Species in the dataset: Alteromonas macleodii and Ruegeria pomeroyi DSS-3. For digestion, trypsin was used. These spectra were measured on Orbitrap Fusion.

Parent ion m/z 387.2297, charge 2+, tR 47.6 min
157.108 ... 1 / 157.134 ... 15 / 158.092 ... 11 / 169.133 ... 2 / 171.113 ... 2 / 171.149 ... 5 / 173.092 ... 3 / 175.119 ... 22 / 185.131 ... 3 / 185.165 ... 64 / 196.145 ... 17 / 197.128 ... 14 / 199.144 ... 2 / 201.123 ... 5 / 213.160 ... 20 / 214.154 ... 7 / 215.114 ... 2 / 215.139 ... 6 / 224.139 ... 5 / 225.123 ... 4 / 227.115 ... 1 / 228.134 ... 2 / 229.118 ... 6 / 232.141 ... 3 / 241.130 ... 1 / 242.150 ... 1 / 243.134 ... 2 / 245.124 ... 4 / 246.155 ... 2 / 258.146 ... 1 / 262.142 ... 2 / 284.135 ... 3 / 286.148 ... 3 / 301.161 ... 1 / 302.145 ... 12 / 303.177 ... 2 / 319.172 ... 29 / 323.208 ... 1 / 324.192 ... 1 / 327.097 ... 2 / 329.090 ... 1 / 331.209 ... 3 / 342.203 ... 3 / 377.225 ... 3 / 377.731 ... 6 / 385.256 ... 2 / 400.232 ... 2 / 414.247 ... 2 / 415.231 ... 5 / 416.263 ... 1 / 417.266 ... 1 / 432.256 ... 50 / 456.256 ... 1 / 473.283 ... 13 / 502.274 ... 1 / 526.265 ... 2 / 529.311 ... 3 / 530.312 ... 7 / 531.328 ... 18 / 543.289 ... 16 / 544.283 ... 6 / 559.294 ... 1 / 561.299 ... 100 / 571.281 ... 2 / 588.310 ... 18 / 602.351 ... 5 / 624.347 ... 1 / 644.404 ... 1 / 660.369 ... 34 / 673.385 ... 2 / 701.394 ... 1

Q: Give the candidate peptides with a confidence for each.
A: IVELGSR - firm, 99%

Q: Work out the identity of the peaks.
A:
157.108  y1-H2O
158.092  y1-NH3
171.113  internal LG
175.119  y1
185.165  a2
201.123  internal VE-CO
213.160  b2
215.139  internal EL-CO
225.123  internal EL-H2O
229.118  internal VE
243.134  internal EL
245.124  y2-NH3
258.146  internal LGS
301.161  y3-H2O
302.145  y3-NH3
319.172  y3
324.192  b3-H2O
342.203  b3
414.247  y4-H2O
415.231  y4-NH3
432.256  y4
543.289  y5-H2O
561.299  y5
660.369  y6
Apparently also in the isolation window: ALDGLQR [z=2] - b2 185.131, y2 303.177, y3 416.263, y4 473.283, y5 588.310, y6 701.394